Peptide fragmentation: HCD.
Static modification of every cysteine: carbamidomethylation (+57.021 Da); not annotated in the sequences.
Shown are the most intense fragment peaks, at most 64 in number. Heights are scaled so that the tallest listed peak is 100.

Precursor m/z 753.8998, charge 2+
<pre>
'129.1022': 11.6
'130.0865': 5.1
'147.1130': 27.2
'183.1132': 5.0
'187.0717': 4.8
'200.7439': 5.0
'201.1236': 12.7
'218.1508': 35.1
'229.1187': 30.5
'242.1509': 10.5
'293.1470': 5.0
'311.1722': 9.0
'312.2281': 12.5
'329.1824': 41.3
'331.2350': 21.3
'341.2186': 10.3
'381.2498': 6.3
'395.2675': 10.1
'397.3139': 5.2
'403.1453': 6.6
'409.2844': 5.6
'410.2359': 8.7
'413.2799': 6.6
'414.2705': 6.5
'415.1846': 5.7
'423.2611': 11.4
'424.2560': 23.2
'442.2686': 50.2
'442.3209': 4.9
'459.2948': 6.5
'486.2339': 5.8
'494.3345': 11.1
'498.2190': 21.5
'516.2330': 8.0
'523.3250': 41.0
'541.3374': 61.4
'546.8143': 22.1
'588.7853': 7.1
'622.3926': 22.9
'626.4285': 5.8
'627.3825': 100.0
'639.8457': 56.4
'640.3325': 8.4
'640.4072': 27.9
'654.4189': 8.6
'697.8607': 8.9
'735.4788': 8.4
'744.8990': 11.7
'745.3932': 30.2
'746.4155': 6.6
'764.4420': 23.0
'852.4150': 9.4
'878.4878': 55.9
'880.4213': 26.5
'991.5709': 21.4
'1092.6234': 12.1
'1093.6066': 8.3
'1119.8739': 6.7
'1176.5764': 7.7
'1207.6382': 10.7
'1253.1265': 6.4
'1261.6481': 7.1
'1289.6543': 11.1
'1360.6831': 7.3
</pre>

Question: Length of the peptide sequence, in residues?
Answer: 14 amino acid residues.

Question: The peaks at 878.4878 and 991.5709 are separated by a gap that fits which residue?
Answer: Gap of 113.0831 observed, consistent with residue mass 113.0841 for leucine or isoleucine (L/I).

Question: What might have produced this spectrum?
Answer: LDADTINHPAQLAK (near certain)

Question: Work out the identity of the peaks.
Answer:
| m/z | ion |
|---|---|
| 147.1130 | y1 |
| 218.1508 | y2 |
| 331.2350 | y3 |
| 459.2948 | y4 |
| 627.3825 | y6 |
| 764.4420 | y7 |
| 878.4878 | y8 |
| 991.5709 | y9 |
| 1092.6234 | y10 |
| 546.8143 | y10²⁺ |
| 1207.6382 | y11 |
| 639.8457 | y12²⁺ |
| 229.1187 | b2 |
| 415.1846 | b4 |
| 516.2330 | b5 |
| 880.4213 | b8 |
| 1176.5764 | b11 |
| 588.7853 | b11²⁺ |
| 1289.6543 | b12 |
| 1360.6831 | b13 |
| 129.1022 | y1-H2O |
| 130.0865 | y1-NH3 |
| 442.2686 | y4-NH3 |
| 1261.6481 | y12-NH3 |
| 498.2190 | b5-H2O |
| 201.1236 | a2 |
| 744.8990 | parent-H2O²⁺ |
| 745.3932 | parent-NH3²⁺ |
| 187.0717 | internal DA |
| 242.1509 | internal QL |
| 311.1722 | internal TIN-H2O |
| 329.1824 | internal TIN |
| 403.1453 | internal DADT |